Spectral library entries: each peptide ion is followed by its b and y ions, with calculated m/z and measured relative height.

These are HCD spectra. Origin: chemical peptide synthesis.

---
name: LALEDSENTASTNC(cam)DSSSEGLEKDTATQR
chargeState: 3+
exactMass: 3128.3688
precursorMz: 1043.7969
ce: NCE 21
peak_list:
  - [185.128, 40, "b2"]
  - [298.213, 31, "b3"]
  - [404.225, 6, "y3"]
  - [427.255, 35, "b4"]
  - [542.282, 34, "b5"]
  - [559.794, 22, "y10++"]
  - [576.310, 10, "y5"]
  - [629.314, 17, "b6"]
  - [667.831, 12, "y12++"]
  - [691.337, 6, "y6"]
  - [711.347, 10, "y13++"]
  - [754.863, 31, "y14++"]
  - [758.357, 30, "b7"]
  - [812.376, 14, "y15++"]
  - [872.400, 22, "b8"]
  - [892.392, 26, "y16++"]
  - [949.413, 67, "y17++"]
  - [973.447, 24, "b9"]
  - [999.937, 74, "y18++"]
  - [1044.484, 999, "b10"]
  - [1078.972, 140, "y20++"]
  - [1129.495, 87, "y21++"]
  - [1131.516, 10, "b11"]
  - [1186.517, 149, "y22++"]
  - [1251.038, 57, "y23++"]
  - [1294.554, 103, "y24++"]
  - [1328.064, 8, "b25++"]
  - [1352.068, 123, "y25++"]
  - [1416.589, 69, "y26++"]
  - [1473.131, 31, "y27++"]

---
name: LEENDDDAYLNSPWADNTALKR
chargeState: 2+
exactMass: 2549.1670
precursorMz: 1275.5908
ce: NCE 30
peak_list:
  - [175.119, 328, "y1"]
  - [243.134, 101, "b2"]
  - [303.214, 137, "y2"]
  - [372.177, 49, "b3"]
  - [416.298, 105, "y3"]
  - [486.219, 33, "b4"]
  - [487.335, 105, "y4"]
  - [588.383, 83, "y5"]
  - [601.246, 60, "b5"]
  - [702.426, 513, "y6"]
  - [716.273, 92, "b6"]
  - [743.394, 40, "y13++"]
  - [817.453, 249, "y7"]
  - [824.926, 47, "y14++"]
  - [831.300, 162, "b7"]
  - [860.444, 92, "y15++"]
  - [888.490, 256, "y8"]
  - [902.337, 148, "b8"]
  - [917.958, 60, "y16++"]
  - [975.471, 122, "y17++"]
  - [1065.401, 147, "b9"]
  - [1074.569, 91, "y9"]
  - [1171.622, 999, "y10"]
  - [1178.485, 58, "b10"]
  - [1258.654, 581, "y11"]
  - [1372.697, 691, "y12"]
  - [1379.560, 74, "b12"]
  - [1485.781, 471, "y13"]
  - [1648.844, 188, "y14"]
  - [1719.881, 86, "y15"]
  - [1834.908, 35, "y16"]

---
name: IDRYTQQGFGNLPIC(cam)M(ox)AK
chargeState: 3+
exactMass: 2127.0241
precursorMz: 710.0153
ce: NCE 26
peak_list:
  - [147.113, 19, "y1"]
  - [218.150, 18, "y2"]
  - [229.118, 6, "b2"]
  - [365.185, 28, "y3"]
  - [368.180, 271, "y6++"]
  - [385.219, 12, "b3"]
  - [389.198, 18, "b6++"]
  - [424.722, 42, "y7++"]
  - [453.227, 35, "b7++"]
  - [481.738, 72, "b8++"]
  - [481.744, 72, "y8++"]
  - [510.254, 15, "y9++"]
  - [525.216, 96, "y4"]
  - [548.283, 22, "b4"]
  - [555.272, 55, "b9++"]
  - [583.783, 49, "b10++"]
  - [583.788, 49, "y10++"]
  - [638.300, 51, "y5"]
  - [640.805, 145, "b11++"]
  - [649.330, 43, "b5"]
  - [676.328, 13, "y12++"]
  - [697.347, 465, "b12++"]
  - [735.353, 999, "y6"]
  - [777.389, 103, "b6"]
  - [802.415, 6, "b14++"]
  - [848.437, 69, "y7"]
  - [905.448, 92, "b7"]
  - [950.464, 6, "y16++"]
  - [962.469, 177, "b8"]
  - [962.480, 177, "y8"]
  - [1019.501, 145, "y9"]
  - [1109.537, 62, "b9"]
  - [1166.559, 70, "b10"]
  - [1166.570, 70, "y10"]
  - [1223.591, 32, "y11"]
  - [1280.602, 83, "b11"]
  - [1393.686, 59, "b12"]

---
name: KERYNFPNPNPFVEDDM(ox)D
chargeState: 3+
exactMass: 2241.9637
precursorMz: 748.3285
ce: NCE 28
peak_list:
  - [134.045, 80, "y1"]
  - [281.080, 436, "y2"]
  - [396.107, 153, "y3"]
  - [419.714, 136, "b6++"]
  - [468.240, 131, "b7++"]
  - [511.134, 104, "y4"]
  - [525.262, 524, "b8++"]
  - [573.788, 147, "b9++"]
  - [630.810, 999, "b10++"]
  - [640.177, 128, "y5"]
  - [679.336, 191, "b11++"]
  - [691.352, 95, "b5"]
  - [752.870, 632, "b12++"]
  - [802.404, 755, "b13++"]
  - [838.421, 182, "b6"]
  - [866.926, 295, "b14++"]
  - [924.439, 200, "b15++"]
  - [981.953, 633, "b16++"]
  - [983.366, 218, "y8"]
  - [1049.516, 415, "b8"]
  - [1260.612, 101, "b10"]